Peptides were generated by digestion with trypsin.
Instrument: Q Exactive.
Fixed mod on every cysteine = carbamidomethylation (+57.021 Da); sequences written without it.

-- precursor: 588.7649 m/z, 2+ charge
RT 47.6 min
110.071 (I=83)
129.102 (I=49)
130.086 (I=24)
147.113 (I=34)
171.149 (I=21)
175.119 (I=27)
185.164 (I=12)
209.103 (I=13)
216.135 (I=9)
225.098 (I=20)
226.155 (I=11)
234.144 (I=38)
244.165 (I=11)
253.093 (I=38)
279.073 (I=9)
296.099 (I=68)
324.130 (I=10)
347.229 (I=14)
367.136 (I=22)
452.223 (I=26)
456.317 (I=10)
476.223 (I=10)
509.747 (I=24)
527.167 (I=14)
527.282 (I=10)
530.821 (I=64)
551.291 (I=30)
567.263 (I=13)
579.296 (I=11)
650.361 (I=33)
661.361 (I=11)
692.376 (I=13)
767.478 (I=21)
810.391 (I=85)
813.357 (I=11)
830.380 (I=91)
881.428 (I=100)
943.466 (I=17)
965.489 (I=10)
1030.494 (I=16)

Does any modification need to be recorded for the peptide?
Yes. Modification list: carbamylation on the N-terminus.

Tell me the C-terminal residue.
R, that is, arginine.

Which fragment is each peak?
881.428	y8
810.391	y7
110.071	imm(H)
296.099	b2
650.361	y6
551.291	y5
175.119	y1
452.223	y4
509.747	y9²⁺
367.136	b3
527.167	b4
209.103	int(HA)

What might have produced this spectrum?
[Carbamyl]-DHACVVGGYR
Certainty: 85%

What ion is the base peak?
m/z: 881.428 | Ion: y8 | Description: the last 8 residues (ACVVGGYR), charge 1+

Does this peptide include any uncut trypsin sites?
Missed cleavages: none.

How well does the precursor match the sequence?
Error +0.9 ppm vs. calculated m/z 588.7644.